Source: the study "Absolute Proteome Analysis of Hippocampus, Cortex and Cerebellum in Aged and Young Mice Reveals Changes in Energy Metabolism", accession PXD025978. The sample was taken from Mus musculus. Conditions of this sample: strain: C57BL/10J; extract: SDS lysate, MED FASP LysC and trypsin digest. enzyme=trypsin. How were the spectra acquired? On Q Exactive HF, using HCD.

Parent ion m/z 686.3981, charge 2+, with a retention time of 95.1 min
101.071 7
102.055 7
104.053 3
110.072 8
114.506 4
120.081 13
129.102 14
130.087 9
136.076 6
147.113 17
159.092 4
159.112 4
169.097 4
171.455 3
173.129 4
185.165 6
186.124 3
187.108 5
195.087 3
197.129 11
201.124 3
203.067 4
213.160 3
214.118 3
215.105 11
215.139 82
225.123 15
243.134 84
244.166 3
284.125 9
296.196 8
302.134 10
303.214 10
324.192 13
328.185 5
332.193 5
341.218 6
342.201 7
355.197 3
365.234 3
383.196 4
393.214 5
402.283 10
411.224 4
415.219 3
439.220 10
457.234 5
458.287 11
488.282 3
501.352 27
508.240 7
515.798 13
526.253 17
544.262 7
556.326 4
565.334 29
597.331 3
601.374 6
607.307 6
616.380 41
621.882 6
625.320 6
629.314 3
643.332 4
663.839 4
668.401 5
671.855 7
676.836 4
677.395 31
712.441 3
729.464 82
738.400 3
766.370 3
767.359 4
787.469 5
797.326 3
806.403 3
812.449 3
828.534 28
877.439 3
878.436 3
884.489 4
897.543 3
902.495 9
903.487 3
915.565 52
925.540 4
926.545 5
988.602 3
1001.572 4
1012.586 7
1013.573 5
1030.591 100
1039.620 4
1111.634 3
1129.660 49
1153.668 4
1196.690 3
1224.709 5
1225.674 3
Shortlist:
1. ELVDSVLDVVRK: 0.99
PTMs: none
Theoretical neutral mass: 1370.7769 Da
Error: +3.4 ppm
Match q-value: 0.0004
Observed mass: 1370.782 Da
Order taken from the database: none
Fragment assignments: a1 102.055 | y1-H2O 129.102 | y1-NH3 130.087 | y1 147.113 | int SV-CO 159.112 | int SV-H2O 169.097 | int LV-CO 185.165 | int SV 187.108 | int DS 203.067 | int LV 213.160 | int VD 215.105 | a2 215.139 | b2-H2O 225.123 | b2 243.134 | int VDS-H2O 284.125 | int VDS 302.134 | y2 303.214 | b3-H2O 324.192 | int LVD 328.185 | b3 342.201 | y6^2 365.234 | y3 402.283 | int LVDS 415.219 | b4-H2O 439.220 | b4 457.234 | y8^2 458.287 | y4 501.352 | y9^2 515.798 | b5-H2O 526.253 | b5 544.262 | y10-H2O^2 556.326 | y10^2 565.334 | y5 616.380 | y11^2 621.882 | b6-H2O 625.320 | b6 643.332 | precursor-H2O^2 677.395 | y6-NH3 712.441 | y6 729.464 | b7-H2O 738.400 | y7 828.534 | y8 915.565 | y9-H2O 1012.586 | y9-NH3 1013.573 | y9 1030.591 | y10 1129.660 | b11 1225.674